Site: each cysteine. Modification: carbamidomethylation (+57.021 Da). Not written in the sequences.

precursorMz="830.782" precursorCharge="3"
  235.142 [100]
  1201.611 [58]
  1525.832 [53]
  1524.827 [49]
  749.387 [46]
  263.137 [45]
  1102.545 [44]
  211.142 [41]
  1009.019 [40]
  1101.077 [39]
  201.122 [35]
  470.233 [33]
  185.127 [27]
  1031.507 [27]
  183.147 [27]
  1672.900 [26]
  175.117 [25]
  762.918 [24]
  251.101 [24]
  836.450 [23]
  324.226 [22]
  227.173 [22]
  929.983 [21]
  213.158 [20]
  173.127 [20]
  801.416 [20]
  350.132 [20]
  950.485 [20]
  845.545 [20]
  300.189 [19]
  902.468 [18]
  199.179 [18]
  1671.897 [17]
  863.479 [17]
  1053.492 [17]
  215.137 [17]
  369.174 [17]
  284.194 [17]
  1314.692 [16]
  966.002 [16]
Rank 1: VYADASLVFPLIVAETFALHADK (90%)
Modified residues: none
Elemental formula: C118H180N26O33
Monoisotopic mass: 2489.3206 Da
Share of listed intensity explained: 73%
Bonds covered: 10 of 22
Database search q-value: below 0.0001
From protein: deoxyhypusine synthase (DHPS, A0A671WRM8)
Residues: 345-367
Ions assigned: int SL-CO = 173.13 | int PL-CO = 183.15 | int AL = 185.13 | int LI-CO = 199.18 | int SL = 201.12 | int PL = 211.14 | int LV = 213.16 | int LI = 227.17 | a2+ = 235.14 | b2+ = 263.14 | int IVA = 284.19 | int SLV = 300.19 | int PLI = 324.23 | int YAD = 350.13 | y4+ = 470.23 | y14++ = 762.92 | y7+ = 801.42 | y15++ = 836.45 | y8+ = 902.47 | y9+ = 1031.51 | y10+ = 1102.55 | y11+ = 1201.61 | y12+ = 1314.69 | y14+ = 1524.83 | y14+ 13C = 1525.83 | y15+ = 1671.90 | y15+ 13C = 1672.90

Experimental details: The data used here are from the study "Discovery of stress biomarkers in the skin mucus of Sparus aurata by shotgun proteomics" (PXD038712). Taxon: Sparus aurata. Experimental condition: material: skin mucus; treatment: repeated net-handling. enzyme=trypsin. MS/MS acquired on Q Exactive.